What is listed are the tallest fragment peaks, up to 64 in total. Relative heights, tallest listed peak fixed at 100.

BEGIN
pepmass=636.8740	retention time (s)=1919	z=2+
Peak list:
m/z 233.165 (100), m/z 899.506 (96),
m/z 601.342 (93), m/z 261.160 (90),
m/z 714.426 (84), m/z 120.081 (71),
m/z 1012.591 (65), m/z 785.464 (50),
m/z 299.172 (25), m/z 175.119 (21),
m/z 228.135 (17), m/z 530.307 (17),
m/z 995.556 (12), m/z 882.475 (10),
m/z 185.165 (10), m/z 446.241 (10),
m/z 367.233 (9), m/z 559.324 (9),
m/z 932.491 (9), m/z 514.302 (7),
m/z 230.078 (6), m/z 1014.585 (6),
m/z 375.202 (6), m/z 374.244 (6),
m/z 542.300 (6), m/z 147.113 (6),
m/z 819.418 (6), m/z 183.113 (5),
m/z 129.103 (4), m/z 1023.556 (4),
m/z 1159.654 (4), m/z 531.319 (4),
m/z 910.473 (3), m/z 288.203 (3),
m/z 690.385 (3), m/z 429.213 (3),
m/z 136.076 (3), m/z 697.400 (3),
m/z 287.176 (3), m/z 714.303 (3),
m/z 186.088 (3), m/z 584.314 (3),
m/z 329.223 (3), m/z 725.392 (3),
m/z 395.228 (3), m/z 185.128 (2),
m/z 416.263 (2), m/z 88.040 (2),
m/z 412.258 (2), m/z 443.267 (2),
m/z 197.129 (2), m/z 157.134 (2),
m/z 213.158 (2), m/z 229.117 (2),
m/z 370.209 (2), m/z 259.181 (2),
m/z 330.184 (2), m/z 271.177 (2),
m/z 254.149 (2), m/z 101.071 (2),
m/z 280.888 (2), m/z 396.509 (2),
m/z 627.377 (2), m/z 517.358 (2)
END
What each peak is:
101.071,Q immonium
120.081,F immonium
157.134,AI-CO internal
175.119,y_1+
185.128,AI internal
186.088,NA internal
228.135,LN internal
233.165,a_2+
261.160,b_2+
271.177,y_2-NH3+
288.203,y_2+
299.172,LNA internal
370.209,NAIA internal
374.244,b_3+
375.202,FLN internal
412.258,LNAI internal
416.263,y_3+
446.241,FLNA internal
530.307,y_4+
542.300,b_5-NH3+
559.324,b_5+
584.314,y_5-NH3+
601.342,y_5+
697.400,y_6-NH3+
714.426,y_6+
785.464,y_7+
882.475,y_8-NH3+
899.506,y_8+
995.556,y_9-NH3+
1012.591,y_9+
1159.654,y_10+
Possible peptides:
- LFLNAIANQLR (near certain)
Calculated mass: 1271.7350 Da
Precursor mass error: -1.2 ppm
Protein match: CCR4-NOT transcription complex subunit 1 (CNOT1, A5YKK6)
Protein positions: 2265-2275
Organism: Homo sapiens
Order taken from the database: none

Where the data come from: Species sampled: Homo sapiens. Experimental condition: run type: fraction series; strain: Hep3B; material: cells; health: hepatocellular carcinoma; method: Q Exactive, data-dependent LC-MS/MS; fraction: fraction 23. These are HCD spectra.